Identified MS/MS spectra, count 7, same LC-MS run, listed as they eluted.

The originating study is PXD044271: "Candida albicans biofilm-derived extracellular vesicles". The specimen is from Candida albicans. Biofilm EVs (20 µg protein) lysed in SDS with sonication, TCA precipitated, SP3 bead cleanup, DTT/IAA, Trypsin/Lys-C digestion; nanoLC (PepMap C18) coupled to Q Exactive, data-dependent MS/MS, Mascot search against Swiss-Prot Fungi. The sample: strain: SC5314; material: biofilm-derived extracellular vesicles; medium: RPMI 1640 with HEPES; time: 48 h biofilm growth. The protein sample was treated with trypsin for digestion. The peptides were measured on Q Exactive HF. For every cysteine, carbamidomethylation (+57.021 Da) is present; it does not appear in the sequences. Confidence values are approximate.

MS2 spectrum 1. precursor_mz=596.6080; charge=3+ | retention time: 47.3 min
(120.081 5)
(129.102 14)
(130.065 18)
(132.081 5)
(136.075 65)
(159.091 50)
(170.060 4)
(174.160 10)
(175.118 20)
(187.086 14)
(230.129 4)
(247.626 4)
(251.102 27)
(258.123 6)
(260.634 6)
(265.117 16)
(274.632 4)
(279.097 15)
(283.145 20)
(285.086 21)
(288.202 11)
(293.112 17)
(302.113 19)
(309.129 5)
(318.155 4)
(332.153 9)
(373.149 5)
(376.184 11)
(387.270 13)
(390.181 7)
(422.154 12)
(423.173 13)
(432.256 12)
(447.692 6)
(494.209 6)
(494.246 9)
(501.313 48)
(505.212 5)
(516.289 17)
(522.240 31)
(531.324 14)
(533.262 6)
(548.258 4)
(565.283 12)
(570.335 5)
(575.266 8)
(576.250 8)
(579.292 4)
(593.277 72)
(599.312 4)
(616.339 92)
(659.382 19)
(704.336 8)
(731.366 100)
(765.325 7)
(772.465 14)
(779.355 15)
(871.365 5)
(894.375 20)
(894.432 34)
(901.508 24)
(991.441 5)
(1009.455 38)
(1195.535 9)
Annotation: 175.118 -> y1 | 288.202 -> y2 | 387.270 -> y3 | 501.313 -> y4 | 616.339 -> y5 | 731.366 -> y6 | 894.432 -> y7 | 1009.455 -> y8 | 1195.535 -> y9 | 309.129 -> b4 | 423.173 -> b5 | 522.240 -> b6 | 593.277 -> b7 | 779.355 -> b8 | 390.181 -> b8^2 | 894.375 -> b9 | 447.692 -> b9^2 | 599.312 -> y5-NH3 | 991.441 -> y8-H2O | 505.212 -> b6-NH3 | 575.266 -> b7-H2O | 576.250 -> b7-NH3 | 494.246 -> a6 | 565.283 -> a7 | 230.129 -> int. AW-CO | 251.102 -> int. DY-CO | 258.123 -> int. AW | 279.097 -> int. DY | 302.113 -> int. WD | 373.149 -> int. AWD | 136.075 -> immonium Y | 159.091 -> immonium W
Suggested sequence: GGGHNVAWDYDN[+0.9840]NVIR
Confidence in the match: fairly confident, 95%
Lower-ranked matches: GGGHNVAWDYDNN[+0.9840]VIR (doubtful, 5%)
Modifications: deamidation on N12
Error: -0.1 ppm
Matched intensity: 70%

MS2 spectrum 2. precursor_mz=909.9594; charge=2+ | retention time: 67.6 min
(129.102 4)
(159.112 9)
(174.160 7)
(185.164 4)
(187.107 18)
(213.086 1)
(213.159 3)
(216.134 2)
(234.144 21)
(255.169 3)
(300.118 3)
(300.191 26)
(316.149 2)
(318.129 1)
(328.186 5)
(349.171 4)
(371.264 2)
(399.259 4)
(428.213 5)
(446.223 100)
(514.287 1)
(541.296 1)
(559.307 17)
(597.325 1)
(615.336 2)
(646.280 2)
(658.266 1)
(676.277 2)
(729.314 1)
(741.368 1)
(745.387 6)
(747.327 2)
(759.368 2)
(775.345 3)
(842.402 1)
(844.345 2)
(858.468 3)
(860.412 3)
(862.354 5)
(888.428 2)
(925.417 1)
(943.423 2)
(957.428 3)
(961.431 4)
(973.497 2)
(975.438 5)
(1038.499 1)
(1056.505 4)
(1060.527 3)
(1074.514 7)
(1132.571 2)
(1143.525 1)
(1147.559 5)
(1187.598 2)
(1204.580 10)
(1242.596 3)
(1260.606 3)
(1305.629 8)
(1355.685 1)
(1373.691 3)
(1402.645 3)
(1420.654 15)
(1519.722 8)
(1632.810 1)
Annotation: 234.144 -> y2 | 349.171 -> y3 | 446.223 -> y4 | 559.307 -> y5 | 745.387 -> y6 | 858.468 -> y7 | 973.497 -> y8 | 1060.527 -> y9 | 1147.559 -> y10 | 1204.580 -> y11 | 1305.629 -> y12 | 1420.654 -> y13 | 1519.722 -> y14 | 1632.810 -> y15 | 187.107 -> b2 | 300.191 -> b3 | 399.259 -> b4 | 514.287 -> b5 | 615.336 -> b6 | 1260.606 -> b12 | 1373.691 -> b13 | 129.102 -> y1-H2O | 216.134 -> y2-H2O | 428.213 -> y4-H2O | 541.296 -> y5-H2O | 1402.645 -> y13-H2O | 597.325 -> b6-H2O | 1242.596 -> b12-H2O | 1355.685 -> b13-H2O | 159.112 -> a2 | 371.264 -> a4 | 185.164 -> int. VI-CO | 213.086 -> int. PD | 213.159 -> int. VI | 300.118 -> int. PDS | 316.149 -> int. VDT | 328.186 -> int. IVD
Suggested sequence: SVIVDTGSSDLWIPDSK
Confidence in the match: confident, 99%
Modifications: none
Error: -0.3 ppm
Matched intensity: 81%
Specificity: one end was not made by the enzyme

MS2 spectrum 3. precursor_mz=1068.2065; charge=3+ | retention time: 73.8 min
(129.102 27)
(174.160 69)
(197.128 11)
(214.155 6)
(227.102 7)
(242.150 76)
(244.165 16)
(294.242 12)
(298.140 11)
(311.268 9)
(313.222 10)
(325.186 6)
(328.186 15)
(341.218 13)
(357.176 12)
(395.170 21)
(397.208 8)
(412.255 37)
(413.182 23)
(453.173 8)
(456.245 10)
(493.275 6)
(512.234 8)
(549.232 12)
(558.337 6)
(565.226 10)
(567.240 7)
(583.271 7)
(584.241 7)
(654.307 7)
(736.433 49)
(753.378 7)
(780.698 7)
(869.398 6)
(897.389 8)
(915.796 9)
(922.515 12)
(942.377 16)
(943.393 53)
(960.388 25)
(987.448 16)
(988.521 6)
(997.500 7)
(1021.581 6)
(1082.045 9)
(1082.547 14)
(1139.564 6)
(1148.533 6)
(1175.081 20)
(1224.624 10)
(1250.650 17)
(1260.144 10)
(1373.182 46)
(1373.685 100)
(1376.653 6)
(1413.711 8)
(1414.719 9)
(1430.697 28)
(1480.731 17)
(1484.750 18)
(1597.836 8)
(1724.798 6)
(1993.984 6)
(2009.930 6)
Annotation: 244.165 -> y2 | 412.255 -> y4 | 736.433 -> y7 | 922.515 -> y8 | 1021.581 -> y9 | 1250.650 -> y12 | 1413.711 -> y13 | 1484.750 -> y14 | 1597.836 -> y15 | 1082.045 -> y21^2 | 1139.564 -> y22^2 | 1175.081 -> y23^2 | 1224.624 -> y24^2 | 1260.144 -> y25^2 | 1373.182 -> y27^2 | 1430.697 -> y28^2 | 242.150 -> b3 | 341.218 -> b4 | 456.245 -> b5 | 753.378 -> b8 | 129.102 -> y1-H2O | 214.155 -> a3 | 313.222 -> a4 | 298.140 -> int. PEA | 325.186 -> int. PVQ | 328.186 -> int. IVD | 357.176 -> int. AVAD | 397.208 -> int. PEAV | 493.275 -> int. PVQPA | 583.271 -> int. PEAVAD | 1082.547 -> y21^2 isotope | 1373.685 -> y27^2 isotope | 1414.719 -> y13 isotope
Suggested sequence: GAIVDPEAVADAVNSGHIAYGGDVWPVQPAPK at M+2
Confidence in the match: confident, 99%
Modifications: none
Matched intensity: 61%

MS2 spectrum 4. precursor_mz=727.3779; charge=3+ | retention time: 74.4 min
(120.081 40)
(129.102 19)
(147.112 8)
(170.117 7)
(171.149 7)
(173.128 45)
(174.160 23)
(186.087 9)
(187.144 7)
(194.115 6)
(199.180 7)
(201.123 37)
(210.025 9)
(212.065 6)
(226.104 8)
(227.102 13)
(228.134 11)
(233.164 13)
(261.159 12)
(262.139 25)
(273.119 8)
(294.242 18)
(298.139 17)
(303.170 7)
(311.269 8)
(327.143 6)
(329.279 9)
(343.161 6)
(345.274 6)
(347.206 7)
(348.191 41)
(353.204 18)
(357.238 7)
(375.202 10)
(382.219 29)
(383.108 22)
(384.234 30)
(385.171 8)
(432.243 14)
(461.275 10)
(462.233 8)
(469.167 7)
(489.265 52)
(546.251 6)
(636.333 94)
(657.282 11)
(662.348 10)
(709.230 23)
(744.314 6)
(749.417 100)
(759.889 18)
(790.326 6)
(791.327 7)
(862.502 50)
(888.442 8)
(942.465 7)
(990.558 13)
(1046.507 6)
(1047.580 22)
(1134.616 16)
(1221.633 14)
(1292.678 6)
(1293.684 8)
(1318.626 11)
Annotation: 147.112 -> y1 | 262.139 -> y2 | 432.243 -> y4 | 489.265 -> y5 | 636.333 -> y6 | 749.417 -> y7 | 862.502 -> y8 | 990.558 -> y9 | 1047.580 -> y10 | 1134.616 -> y11 | 1221.633 -> y12 | 1292.678 -> y13 | 759.889 -> y15^2 | 201.123 -> b2 | 348.191 -> b3 | 461.275 -> b4 | 662.348 -> b6 | 888.442 -> b8 | 1046.507 -> b10 | 1318.626 -> b13 | 129.102 -> y1-H2O | 173.128 -> a2 | 186.087 -> int. GQ | 227.102 -> int. PE | 228.134 -> int. LN | 233.164 -> int. LF-CO | 261.159 -> int. LF | 273.119 -> int. SGQ | 298.139 -> int. PEA | 343.161 -> int. GGID | 375.202 -> int. FLN | 385.171 -> int. SPEA | 462.233 -> int. FLNS | 120.081 -> immonium F | 1293.684 -> y13 isotope
Suggested sequence: SLFLNSPEASSGQIIFGGIDK
Confidence in the match: confident, 99%
Modifications: none
Error: -1.9 ppm
Matched intensity: 71%
Specificity: one end was not made by the enzyme

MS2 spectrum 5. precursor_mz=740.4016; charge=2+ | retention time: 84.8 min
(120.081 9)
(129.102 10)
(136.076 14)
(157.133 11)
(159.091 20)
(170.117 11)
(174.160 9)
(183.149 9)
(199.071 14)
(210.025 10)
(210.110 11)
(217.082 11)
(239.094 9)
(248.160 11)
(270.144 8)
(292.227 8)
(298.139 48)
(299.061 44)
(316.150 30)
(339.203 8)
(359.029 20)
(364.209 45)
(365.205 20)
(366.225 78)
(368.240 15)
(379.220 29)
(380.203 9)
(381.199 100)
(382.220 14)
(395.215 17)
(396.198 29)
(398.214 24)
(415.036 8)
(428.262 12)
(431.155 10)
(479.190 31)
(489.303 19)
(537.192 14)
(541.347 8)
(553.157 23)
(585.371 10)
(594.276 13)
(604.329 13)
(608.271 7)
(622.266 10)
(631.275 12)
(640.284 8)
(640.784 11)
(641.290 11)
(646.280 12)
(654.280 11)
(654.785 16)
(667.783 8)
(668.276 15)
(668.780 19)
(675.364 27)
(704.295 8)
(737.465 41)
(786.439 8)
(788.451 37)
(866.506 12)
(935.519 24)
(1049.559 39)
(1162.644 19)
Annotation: 248.160 -> y2 | 489.303 -> y4 | 604.329 -> y5 | 675.364 -> y6 | 788.451 -> y7 | 935.519 -> y8 | 1049.559 -> y9 | 1162.644 -> y10 | 217.082 -> b2 | 316.150 -> b3 | 129.102 -> y1-H2O | 199.071 -> b2-H2O | 298.139 -> b3-H2O | 120.081 -> immonium F
Suggested sequence: DTVLNFLADLQTK at M+2
Confidence in the match: confident, 99%
Modifications: none
Matched intensity: 26%

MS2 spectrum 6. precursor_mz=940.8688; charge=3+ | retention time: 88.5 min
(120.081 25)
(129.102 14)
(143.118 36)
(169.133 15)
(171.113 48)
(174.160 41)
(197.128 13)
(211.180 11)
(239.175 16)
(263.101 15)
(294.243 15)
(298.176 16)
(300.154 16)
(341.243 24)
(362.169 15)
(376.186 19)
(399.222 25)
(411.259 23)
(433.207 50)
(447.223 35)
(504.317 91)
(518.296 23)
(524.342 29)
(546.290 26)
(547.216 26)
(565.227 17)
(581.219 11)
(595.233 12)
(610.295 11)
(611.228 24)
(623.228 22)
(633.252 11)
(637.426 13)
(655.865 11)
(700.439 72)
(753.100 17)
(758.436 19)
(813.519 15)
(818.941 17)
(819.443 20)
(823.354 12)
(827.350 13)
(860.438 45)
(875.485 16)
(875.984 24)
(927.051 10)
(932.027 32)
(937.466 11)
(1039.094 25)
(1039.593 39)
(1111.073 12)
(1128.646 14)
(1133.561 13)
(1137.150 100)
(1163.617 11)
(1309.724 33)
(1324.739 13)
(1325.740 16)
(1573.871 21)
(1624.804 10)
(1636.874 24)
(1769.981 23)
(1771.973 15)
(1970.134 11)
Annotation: 504.317 -> y4 | 700.439 -> y6 | 813.519 -> y7 | 1309.724 -> y12 | 1636.874 -> y15 | 818.941 -> y15^2 | 875.485 -> y16^2 | 932.027 -> y17^2 | 1039.094 -> y19^2 | 1137.150 -> y21^2 | 1324.739 -> y24^2 | 171.113 -> b2 | 433.207 -> b4 | 546.290 -> b5 | 129.102 -> y1-H2O | 1128.646 -> y21-NH3^2 | 143.118 -> a2 | 518.296 -> a5 | 169.133 -> int. PV-CO | 197.128 -> int. PV | 263.101 -> int. FD | 298.176 -> int. PVT | 362.169 -> int. VFD | 376.186 -> int. FDL | 411.259 -> int. LPVT | 524.342 -> int. PVTIL | 637.426 -> int. PVTILI | 120.081 -> immonium F | 819.443 -> y15^2 isotope | 875.984 -> y16^2 isotope | 1039.593 -> y19^2 isotope
Suggested sequence: AVFDLPVTILINNVGQSHSIPVPFLK at M+2
Confidence in the match: fairly confident, 90%
Modifications: none
Matched intensity: 61%

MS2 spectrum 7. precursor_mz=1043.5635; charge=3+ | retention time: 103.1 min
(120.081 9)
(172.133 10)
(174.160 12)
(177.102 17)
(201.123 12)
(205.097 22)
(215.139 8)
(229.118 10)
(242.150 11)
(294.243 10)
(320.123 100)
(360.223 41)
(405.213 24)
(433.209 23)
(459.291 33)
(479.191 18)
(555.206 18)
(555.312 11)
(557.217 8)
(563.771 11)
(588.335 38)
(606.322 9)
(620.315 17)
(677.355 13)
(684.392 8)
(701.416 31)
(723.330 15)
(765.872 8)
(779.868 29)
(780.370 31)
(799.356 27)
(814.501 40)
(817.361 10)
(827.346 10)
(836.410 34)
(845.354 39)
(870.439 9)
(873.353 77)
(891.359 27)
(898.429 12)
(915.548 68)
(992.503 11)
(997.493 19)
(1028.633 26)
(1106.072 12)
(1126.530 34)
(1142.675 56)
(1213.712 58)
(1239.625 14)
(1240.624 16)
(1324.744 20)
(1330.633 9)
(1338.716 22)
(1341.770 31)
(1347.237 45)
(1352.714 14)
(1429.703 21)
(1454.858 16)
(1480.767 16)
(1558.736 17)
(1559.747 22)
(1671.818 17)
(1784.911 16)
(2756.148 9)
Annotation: 360.223 -> y3 | 459.291 -> y4 | 588.335 -> y5 | 701.416 -> y6 | 814.501 -> y7 | 915.548 -> y8 | 1028.633 -> y9 | 1142.675 -> y10 | 1213.712 -> y11 | 1341.770 -> y12 | 1454.858 -> y13 | 1347.237 -> y24^2 | 205.097 -> b2 | 320.123 -> b3 | 433.209 -> b4 | 1330.633 -> b12 | 1429.703 -> b13 | 1558.736 -> b14 | 779.868 -> b14^2 | 1671.818 -> b15 | 836.410 -> b15^2 | 1784.911 -> b16 | 992.503 -> b18^2 | 1106.072 -> b20^2 | 684.392 -> y6-NH3 | 1324.744 -> y12-NH3 | 1338.716 -> y24-NH3^2 | 177.102 -> a2 | 405.213 -> a4 | 201.123 -> int. TV | 215.139 -> int. LT | 229.118 -> int. DI | 242.150 -> int. LQ | 120.081 -> immonium F | 780.370 -> b14^2 isotope | 1559.747 -> b14 isotope
Suggested sequence: GFDIPDTVDRDVVELLQANLTILEVNVK at M+3
Confidence in the match: confident, 99%
Modifications: none
Matched intensity: 67%